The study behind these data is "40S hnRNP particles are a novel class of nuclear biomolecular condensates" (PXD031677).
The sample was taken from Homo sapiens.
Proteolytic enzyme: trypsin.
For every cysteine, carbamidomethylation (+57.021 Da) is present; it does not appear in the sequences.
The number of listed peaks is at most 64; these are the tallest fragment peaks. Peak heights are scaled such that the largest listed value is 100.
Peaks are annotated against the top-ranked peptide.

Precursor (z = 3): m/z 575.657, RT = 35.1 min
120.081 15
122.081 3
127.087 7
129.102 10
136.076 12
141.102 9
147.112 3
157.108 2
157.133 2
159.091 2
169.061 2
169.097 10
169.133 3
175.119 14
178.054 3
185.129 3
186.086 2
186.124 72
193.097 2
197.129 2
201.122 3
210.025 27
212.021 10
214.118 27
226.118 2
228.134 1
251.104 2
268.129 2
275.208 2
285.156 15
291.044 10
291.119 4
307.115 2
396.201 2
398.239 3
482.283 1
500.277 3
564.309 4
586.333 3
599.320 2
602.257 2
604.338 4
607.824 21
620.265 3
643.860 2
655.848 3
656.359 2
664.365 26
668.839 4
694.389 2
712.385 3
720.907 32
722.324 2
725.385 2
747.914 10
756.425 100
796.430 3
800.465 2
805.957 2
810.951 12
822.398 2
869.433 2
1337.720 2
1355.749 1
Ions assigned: 175.12 is y1, 500.28 is y8(2+), 564.31 is y9(2+), 607.82 is y10(2+), 664.37 is y11(2+), 720.91 is y12(2+), 756.43 is y13(2+), 805.96 is y14(2+), 214.12 is b2, 285.16 is b3, 398.24 is b4, 157.11 is y1-18, 482.28 is y4-17, 869.43 is y7-17, 655.85 is y11-17(2+), 747.91 is y13-17(2+), 268.13 is b3-17, 186.12 is a2, 141.10 is internal PA-28, 157.13 is internal AL-28, 169.10 is internal PA, 185.13 is internal AL, 201.12 is internal LS, 136.08 is imm. Y
ID: NVALLSQLYHSPARR (very high)
Modified residues: none
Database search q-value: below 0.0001
Protein match: ELAV-like protein 1 (ELAVL1, Q15717)
Residues: 192-206